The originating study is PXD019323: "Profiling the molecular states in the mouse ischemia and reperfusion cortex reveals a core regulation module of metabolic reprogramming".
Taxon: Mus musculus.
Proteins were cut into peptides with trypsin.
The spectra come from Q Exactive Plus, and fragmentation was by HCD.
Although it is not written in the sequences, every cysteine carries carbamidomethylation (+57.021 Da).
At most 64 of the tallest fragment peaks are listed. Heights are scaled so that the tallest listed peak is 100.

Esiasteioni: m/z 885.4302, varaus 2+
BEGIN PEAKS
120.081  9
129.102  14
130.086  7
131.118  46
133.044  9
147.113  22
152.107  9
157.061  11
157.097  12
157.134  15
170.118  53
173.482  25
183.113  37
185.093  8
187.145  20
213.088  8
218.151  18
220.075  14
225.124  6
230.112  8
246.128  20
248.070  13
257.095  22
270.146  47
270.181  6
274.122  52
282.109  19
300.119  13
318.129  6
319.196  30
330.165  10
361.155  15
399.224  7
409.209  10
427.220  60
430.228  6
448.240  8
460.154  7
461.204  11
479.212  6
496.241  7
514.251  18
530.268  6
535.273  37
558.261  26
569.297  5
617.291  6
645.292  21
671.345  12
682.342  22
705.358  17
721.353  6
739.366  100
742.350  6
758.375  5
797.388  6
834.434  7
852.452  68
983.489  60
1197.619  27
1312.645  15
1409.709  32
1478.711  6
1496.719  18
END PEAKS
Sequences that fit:
1. ICSPDK[hydroxyisobutyryl]MIGFSETAK, fairly confident
PTMs: hydroxyisobutyrylation on K6
Chemical formula: C76H124N18O26S2
Calculated monoisotopic mass: 1768.8376 Da
Precursor error: +4.7 ppm
Intensity explained: 69%
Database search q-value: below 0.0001
Source protein: Vesicle-fusing ATPase (Nsf, P46460)
Protein positions: 567-581
Neutral mass: 1768.846 Da
Assignments:
mz,ion
147.113,y1
218.151,y2
319.196,y3
448.240,y4
535.273,y5
682.342,y6
739.366,y7
852.452,y8
983.489,y9
1197.619,y10
1312.645,y11
1409.709,y12
705.358,y12^2
1496.719,y13
274.122,b2
361.155,b3
129.102,y1-18
130.086,y1-17
430.228,y4-18
721.353,y7-18
834.434,y8-18
1478.711,y13-18
246.128,a2
157.097,int(SP-28)
185.093,int(SP)
213.088,int(PD)
220.075,int(CS-28)
248.070,int(CS)
282.109,int(SPD-18)
300.119,int(SPD)
318.129,int(SET)
330.165,int(DK[hydroxyisobutyryl])
427.220,int(PDK[hydroxyisobutyryl])
460.154,int(CSPD)
461.204,int(DK[hydroxyisobutyryl]M)
514.251,int(SPDK[hydroxyisobutyryl])
558.261,int(PDK[hydroxyisobutyryl]M)
671.345,int(PDK[hydroxyisobutyryl]MI)
120.081,imm. F
133.044,imm. C(cam)